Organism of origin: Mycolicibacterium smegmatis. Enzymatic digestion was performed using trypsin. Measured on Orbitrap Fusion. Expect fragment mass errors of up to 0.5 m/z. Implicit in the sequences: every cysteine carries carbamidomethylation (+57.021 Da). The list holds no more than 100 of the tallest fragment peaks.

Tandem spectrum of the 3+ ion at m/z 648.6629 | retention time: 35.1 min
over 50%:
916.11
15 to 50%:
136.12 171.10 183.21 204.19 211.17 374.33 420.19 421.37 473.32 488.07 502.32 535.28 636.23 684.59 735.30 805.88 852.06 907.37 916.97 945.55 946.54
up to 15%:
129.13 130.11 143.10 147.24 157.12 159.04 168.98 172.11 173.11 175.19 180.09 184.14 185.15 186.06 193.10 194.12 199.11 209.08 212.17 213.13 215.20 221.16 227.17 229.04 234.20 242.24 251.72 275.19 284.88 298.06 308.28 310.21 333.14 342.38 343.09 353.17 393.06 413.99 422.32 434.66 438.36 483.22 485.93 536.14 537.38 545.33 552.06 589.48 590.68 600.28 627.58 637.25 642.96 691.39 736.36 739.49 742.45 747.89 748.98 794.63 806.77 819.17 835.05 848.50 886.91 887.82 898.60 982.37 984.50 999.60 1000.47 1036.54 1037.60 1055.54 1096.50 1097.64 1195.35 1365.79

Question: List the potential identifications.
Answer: IGATVHAM[+15.9949]TTPLVTDSEGK, probability 99%

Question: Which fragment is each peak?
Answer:
- 129.13: y1-H2O
- 143.10: a2
- 147.24: y1
- 171.10: b2
- 204.19: y2
- 242.24: b3
- 333.14: y3
- 343.09: b4
- 420.19: y4
- 473.32: y9++
- 535.28: y5
- 536.14: y5 M+1
- 636.23: y6
- 637.25: y6 M+1
- 642.96: prec-H2O+++
- 735.30: y7
- 736.36: y7 M+1
- 848.50: y8
- 852.06: y16++
- 887.82: y17++
- 916.11: y18++
- 945.55: y9
- 946.54: y9 M+1
- 999.60: b10
- 1000.47: b10 M+1
- 1096.50: b11
- 1365.79: y13